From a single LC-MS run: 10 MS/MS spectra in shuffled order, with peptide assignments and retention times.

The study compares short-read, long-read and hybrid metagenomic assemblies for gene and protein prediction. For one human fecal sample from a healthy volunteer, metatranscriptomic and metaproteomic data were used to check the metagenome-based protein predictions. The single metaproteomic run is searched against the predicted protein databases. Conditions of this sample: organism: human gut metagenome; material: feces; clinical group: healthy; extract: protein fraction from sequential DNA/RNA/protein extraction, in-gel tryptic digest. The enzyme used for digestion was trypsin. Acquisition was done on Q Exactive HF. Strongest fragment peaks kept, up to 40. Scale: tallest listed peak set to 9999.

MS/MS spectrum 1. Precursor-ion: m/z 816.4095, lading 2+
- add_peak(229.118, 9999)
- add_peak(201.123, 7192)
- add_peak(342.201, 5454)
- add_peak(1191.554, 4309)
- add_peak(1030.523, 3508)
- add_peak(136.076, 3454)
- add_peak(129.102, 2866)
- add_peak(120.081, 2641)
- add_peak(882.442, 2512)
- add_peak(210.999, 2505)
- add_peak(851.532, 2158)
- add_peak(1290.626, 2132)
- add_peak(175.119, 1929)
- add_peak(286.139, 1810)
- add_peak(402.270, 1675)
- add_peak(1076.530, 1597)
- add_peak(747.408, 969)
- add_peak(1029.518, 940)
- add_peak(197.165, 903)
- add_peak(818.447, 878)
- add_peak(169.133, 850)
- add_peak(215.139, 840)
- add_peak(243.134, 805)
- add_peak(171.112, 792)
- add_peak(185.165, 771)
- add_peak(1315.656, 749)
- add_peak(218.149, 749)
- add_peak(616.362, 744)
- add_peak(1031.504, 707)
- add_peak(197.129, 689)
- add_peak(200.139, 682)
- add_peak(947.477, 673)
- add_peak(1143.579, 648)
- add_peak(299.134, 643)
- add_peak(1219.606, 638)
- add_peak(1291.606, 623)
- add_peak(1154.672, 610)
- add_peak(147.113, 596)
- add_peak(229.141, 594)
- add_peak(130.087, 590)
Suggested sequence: DLLVDEEAMVDALAK
Confidence: probable
Annotated peaks:
129.10  y1-H2O
130.09  y1-NH3
147.11  y1
200.14  y2-H2O
201.12  a2
218.15  y2
229.12  b2
286.14  int VDA
342.20  b3
402.27  y4
616.36  y6
747.41  y7
818.45  y8
947.48  y9
1076.53  y10
1191.55  y11
1290.63  y12
Retention time: 102.7 min

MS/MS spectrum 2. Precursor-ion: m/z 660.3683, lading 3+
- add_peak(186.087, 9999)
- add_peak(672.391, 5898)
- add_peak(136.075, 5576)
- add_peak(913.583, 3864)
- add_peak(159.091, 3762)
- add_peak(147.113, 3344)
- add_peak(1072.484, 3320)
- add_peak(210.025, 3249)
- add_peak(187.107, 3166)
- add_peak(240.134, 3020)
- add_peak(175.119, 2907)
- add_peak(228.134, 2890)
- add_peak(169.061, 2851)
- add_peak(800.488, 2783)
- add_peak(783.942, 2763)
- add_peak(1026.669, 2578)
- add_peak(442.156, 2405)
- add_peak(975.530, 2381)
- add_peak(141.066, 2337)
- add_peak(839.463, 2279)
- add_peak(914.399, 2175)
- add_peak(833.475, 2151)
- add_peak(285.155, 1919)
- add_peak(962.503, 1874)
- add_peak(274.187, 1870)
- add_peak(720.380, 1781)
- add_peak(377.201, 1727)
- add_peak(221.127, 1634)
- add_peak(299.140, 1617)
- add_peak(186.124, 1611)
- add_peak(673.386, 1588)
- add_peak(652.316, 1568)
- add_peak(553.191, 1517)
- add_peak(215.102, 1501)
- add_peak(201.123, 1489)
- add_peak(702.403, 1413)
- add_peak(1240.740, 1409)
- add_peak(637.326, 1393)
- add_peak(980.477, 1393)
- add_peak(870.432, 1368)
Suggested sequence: ANVQYYDVILKPVVTEK
Confidence: confident
Annotated peaks:
136.08  immonium Y
147.11  y1
169.06  b2-NH3
186.09  b2
187.11  int DV-CO
201.12  int VT
215.10  int DV
228.13  int VQ
285.16  b3
377.20  y3
442.16  int YYD
672.39  y6
702.40  y12++
783.94  y13++
800.49  y7
839.46  y14-NH3++
913.58  y8
1026.67  y9
1240.74  y11
Retention time: 67.2 min

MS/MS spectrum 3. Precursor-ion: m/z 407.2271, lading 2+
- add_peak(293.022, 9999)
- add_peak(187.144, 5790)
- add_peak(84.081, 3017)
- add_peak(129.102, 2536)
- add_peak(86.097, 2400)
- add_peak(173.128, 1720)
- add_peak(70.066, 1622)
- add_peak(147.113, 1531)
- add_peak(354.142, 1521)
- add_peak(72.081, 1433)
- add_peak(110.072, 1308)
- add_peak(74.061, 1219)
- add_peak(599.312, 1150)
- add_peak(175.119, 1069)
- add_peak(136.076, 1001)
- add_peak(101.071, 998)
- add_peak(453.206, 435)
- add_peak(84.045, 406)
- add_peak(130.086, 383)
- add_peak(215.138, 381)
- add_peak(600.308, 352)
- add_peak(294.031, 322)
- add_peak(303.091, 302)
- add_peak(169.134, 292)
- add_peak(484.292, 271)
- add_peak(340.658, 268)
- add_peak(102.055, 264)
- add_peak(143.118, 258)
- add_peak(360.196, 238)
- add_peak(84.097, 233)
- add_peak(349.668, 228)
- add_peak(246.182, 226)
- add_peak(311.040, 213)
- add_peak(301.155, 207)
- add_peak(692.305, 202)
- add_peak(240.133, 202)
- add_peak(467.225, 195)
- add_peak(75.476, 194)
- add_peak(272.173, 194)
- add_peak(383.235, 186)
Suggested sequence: TIDTHVK
Confidence: probable
Annotated peaks:
72.08  immonium V
74.06  a1
84.08  immonium K-NH3
86.10  immonium L/I
110.07  immonium H
129.10  y1-H2O
130.09  y1-NH3
147.11  y1
187.14  a2
215.14  b2
246.18  y2
354.14  int DTH
383.24  y3
453.21  int DTHV
467.23  int IDTH
484.29  y4
599.31  y5
Retention time: 13.7 min

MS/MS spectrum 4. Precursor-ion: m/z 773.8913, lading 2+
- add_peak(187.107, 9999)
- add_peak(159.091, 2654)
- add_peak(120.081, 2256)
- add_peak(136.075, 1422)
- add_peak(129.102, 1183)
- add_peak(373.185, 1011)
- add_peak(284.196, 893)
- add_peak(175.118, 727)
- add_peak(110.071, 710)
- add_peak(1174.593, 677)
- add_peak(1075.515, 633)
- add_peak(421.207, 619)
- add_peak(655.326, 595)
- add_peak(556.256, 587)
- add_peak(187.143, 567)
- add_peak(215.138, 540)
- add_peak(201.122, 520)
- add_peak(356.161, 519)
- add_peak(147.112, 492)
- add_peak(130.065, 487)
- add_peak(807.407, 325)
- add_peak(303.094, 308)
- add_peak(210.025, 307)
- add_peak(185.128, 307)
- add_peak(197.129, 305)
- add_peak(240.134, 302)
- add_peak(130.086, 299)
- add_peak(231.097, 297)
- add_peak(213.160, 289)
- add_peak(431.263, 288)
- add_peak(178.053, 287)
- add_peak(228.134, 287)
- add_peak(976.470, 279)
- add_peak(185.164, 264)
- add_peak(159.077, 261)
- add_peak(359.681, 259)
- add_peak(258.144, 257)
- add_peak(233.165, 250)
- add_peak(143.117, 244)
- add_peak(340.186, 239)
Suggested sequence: EKYPELTDVVWPA
Confidence: confident
Annotated peaks:
136.08  immonium Y
159.09  immonium W
187.11  y2
187.14  int LT-CO
197.13  int LT-H2O
215.14  int LT
240.13  b2-H2O
258.14  b2
340.19  int PEL
373.19  y3
421.21  b3
556.26  int PELTD
655.33  int PELTDV
976.47  b8
1075.52  b9
1174.59  b10
Retention time: 82.6 min

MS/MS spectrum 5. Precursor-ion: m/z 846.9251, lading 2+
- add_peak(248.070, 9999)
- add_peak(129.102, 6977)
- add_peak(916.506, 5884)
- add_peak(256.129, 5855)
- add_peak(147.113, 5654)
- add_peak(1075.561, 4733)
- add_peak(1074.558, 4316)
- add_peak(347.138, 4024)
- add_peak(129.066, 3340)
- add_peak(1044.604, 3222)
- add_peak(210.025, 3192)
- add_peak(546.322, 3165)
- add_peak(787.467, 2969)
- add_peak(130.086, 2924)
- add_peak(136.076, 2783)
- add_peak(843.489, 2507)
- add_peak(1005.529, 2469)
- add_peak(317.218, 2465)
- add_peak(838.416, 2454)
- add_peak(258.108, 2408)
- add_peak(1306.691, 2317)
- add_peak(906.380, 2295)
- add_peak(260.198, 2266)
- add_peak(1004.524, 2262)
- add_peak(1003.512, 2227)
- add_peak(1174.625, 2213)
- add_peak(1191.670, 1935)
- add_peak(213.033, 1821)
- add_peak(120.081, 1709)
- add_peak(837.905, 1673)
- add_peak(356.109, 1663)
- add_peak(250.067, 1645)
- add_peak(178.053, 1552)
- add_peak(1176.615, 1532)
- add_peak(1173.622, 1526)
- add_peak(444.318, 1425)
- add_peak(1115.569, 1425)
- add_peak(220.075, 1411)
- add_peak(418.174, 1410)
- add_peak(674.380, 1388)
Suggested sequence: GAEEDFKELQTQGIK
Confidence: confident
Annotated peaks:
120.08  immonium F
129.07  b2
129.10  y1-H2O
130.09  y1-NH3
147.11  y1
258.11  b3
260.20  y2
317.22  y3
546.32  y5
674.38  y6
787.47  y7
838.42  precursor-NH3++
906.38  b8
916.51  y8
1044.60  y9
1191.67  y10
1306.69  y11
Retention time: 50.3 min

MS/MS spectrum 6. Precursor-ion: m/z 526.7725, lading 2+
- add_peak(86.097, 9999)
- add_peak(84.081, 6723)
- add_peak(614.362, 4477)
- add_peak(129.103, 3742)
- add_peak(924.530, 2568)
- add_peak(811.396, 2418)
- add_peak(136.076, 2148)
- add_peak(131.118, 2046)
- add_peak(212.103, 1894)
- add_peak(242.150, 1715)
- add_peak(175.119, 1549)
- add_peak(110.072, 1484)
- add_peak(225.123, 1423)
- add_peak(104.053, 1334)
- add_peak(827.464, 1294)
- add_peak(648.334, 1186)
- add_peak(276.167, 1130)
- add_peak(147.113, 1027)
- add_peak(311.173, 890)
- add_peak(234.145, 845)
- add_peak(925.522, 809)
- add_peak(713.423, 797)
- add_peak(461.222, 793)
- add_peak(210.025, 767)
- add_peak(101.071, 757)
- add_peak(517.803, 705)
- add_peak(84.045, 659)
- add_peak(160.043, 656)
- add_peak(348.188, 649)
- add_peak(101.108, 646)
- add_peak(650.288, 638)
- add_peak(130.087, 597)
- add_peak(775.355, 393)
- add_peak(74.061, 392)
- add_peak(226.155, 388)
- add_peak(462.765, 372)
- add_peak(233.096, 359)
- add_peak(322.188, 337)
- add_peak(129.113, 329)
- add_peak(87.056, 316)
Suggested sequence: IQYGGSVNSK
Confidence: confident
Annotated peaks:
84.05  immonium Q-NH3
84.08  immonium K-NH3
86.10  immonium L/I
87.06  immonium N
101.07  immonium Q
101.11  immonium K
129.10  y1-H2O
130.09  y1-NH3
136.08  immonium Y
147.11  y1
225.12  b2-NH3
234.15  y2
242.15  b2
348.19  y3
461.22  y9-H2O++
648.33  y7
811.40  y8
Retention time: 19.8 min

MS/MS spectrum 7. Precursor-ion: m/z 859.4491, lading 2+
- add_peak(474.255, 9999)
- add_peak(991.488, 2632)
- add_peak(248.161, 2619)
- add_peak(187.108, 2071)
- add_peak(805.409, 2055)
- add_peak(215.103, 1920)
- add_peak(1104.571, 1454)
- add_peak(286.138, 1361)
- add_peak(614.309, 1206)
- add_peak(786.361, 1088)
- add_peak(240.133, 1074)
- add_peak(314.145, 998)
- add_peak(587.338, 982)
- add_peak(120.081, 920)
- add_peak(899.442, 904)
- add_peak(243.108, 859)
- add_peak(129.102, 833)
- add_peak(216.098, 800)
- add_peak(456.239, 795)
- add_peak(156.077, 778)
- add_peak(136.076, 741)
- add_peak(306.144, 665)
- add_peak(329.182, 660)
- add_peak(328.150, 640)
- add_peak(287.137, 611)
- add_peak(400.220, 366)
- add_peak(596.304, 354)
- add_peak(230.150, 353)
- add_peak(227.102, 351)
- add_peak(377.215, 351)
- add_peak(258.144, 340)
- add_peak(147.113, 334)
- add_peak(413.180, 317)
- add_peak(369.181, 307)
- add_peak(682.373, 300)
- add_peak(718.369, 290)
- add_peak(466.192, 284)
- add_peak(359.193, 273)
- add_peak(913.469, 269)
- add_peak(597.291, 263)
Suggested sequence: DVATNLLWSMIPETK
Confidence: confident
Annotated peaks:
129.10  y1-H2O
147.11  y1
187.11  a2
215.10  b2
216.10  int TN
227.10  int PE
230.15  y2-H2O
248.16  y2
258.14  a3
286.14  b3
328.15  int PET
329.18  int TNL
359.19  y3-H2O
369.18  b4-H2O
400.22  int ATNL
456.24  y4-H2O
474.26  y4
587.34  y5
596.30  b6-H2O
597.29  b6-NH3
614.31  b6
718.37  y6
805.41  y7
913.47  b8
991.49  y8
1104.57  y9
Retention time: 105.0 min

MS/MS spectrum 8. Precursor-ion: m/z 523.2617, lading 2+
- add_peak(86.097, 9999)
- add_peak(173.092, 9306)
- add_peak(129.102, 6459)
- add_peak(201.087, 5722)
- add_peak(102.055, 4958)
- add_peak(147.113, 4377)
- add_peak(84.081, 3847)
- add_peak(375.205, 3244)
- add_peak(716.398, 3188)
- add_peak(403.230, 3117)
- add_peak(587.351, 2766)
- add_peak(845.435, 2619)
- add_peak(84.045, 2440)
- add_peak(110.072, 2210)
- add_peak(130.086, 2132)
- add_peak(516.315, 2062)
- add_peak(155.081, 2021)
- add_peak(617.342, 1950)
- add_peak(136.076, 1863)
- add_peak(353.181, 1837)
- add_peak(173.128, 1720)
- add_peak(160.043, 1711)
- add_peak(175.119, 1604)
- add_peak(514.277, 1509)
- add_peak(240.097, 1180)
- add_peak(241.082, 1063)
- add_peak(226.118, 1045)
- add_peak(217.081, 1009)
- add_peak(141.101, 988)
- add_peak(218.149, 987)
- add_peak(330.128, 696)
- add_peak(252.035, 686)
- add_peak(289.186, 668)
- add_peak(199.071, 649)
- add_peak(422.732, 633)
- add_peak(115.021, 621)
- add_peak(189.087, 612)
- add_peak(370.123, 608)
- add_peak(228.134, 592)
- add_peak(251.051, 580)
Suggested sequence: AEEEAINAAK
Confidence: confident
Annotated peaks:
84.05  immonium E-H2O
84.08  immonium K-NH3
86.10  immonium L/I
102.06  immonium E
129.10  y1-H2O
130.09  y1-NH3
147.11  y1
173.09  a2
201.09  b2
218.15  y2
228.13  int IN
289.19  y3
330.13  b3
403.23  y4
516.32  y5
587.35  y6
716.40  y7
845.44  y8
Retention time: 18.3 min

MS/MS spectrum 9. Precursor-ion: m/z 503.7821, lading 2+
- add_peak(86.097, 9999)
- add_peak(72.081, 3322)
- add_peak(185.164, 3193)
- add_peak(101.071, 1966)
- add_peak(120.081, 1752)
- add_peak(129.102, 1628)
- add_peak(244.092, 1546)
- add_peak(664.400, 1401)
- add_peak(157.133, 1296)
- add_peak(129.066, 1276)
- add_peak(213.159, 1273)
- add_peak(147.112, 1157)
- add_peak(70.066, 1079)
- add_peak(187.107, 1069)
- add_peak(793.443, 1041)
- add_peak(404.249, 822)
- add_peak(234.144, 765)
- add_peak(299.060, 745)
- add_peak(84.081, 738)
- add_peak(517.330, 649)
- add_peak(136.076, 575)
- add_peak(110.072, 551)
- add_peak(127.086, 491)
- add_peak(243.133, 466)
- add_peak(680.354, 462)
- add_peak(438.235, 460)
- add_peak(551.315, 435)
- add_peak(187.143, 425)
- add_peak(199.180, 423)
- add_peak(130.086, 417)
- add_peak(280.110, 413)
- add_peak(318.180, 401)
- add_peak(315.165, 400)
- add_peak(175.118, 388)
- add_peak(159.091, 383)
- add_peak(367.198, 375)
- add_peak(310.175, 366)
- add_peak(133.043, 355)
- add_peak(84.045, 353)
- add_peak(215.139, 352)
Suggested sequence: GADVFLGLSK
Confidence: confident
Annotated peaks:
72.08  immonium V
84.08  immonium K-NH3
86.10  immonium L/I
101.07  a2
120.08  immonium F
129.07  b2
129.10  y1-H2O
130.09  y1-NH3
147.11  y1
234.14  y2
244.09  b3
318.18  int FLG
404.25  y4
517.33  y5
664.40  y6
Retention time: 60.6 min

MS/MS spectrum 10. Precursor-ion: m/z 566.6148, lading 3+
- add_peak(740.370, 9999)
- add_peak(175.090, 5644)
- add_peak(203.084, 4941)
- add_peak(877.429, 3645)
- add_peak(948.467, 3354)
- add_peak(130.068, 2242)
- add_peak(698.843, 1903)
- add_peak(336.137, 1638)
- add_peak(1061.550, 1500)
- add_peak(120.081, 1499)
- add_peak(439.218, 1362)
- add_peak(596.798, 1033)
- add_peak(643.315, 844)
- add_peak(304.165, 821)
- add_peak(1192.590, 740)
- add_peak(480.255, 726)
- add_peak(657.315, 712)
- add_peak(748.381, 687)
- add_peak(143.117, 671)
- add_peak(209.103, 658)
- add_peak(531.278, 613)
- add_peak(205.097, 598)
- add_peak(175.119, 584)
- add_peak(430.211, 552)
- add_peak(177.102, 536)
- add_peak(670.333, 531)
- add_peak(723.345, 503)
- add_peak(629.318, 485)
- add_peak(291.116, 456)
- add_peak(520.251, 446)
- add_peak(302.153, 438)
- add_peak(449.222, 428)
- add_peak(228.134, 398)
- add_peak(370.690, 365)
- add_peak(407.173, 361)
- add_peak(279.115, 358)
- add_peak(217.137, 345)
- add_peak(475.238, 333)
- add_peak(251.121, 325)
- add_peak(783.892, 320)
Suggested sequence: MAVGFMLAHPYGFTR
Confidence: confident
Annotated peaks:
120.08  immonium F
175.09  a2
175.12  y1
177.10  int GF-CO
203.08  b2
205.10  int GF
209.10  int AH
228.13  int AVG
251.12  int FM-CO
279.12  int FM
302.15  b3
304.17  int VGF
336.14  int GFM
370.69  y6++
430.21  y7-H2O++
439.22  y7++
449.22  int GFML
480.26  y4
531.28  y9++
596.80  y10++
643.32  y5
670.33  y11++
698.84  y12++
723.35  y6-NH3
740.37  y6
748.38  y13++
783.89  y14++
877.43  y7
948.47  y8
1061.55  y9
1192.59  y10
Retention time: 73.0 min